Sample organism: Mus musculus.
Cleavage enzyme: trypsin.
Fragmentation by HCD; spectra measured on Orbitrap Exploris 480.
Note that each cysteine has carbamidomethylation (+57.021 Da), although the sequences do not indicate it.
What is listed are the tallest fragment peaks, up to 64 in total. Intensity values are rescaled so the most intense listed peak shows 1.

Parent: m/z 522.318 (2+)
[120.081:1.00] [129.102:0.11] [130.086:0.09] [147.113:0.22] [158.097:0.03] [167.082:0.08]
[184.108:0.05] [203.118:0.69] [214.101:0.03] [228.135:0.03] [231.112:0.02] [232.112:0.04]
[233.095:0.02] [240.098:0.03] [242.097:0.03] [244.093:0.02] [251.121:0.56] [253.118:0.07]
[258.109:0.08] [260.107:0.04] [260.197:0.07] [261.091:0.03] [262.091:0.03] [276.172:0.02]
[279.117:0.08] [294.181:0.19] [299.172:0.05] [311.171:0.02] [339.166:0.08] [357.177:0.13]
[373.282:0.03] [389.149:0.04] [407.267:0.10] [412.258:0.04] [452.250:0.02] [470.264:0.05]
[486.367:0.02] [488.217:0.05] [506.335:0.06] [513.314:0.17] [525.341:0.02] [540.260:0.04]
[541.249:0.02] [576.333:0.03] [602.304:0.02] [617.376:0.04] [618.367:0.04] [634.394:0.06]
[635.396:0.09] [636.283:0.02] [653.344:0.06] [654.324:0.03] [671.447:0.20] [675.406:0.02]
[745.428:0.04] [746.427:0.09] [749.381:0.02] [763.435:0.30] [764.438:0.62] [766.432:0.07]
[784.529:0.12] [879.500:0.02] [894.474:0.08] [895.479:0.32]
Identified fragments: 129.102 [y1-H2O+], 130.086 [y1-NH3+], 147.113 [y1+], 232.112 [a2+], 242.097 [b2-H2O+], 260.107 [b2+], 260.197 [y2+], 373.282 [y3+], 486.367 [y4+], 513.314 [p-H2O++], 540.260 [b5-H2O+], 541.249 [b5-NH3+], 653.344 [b6-H2O+], 654.324 [b6-NH3+], 671.447 [y6+], 766.432 [b7-H2O+], 784.529 [y7+]
Sequence: QMIGQIILK 99%
Modified residues: none
Theoretical neutral mass: 1042.6209 Da
Share of listed intensity explained: 19%
Backbone bonds with an ion: 6 of 8
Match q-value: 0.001
Measured neutral mass: 1042.621 Da
Termini: one end was not made by the enzyme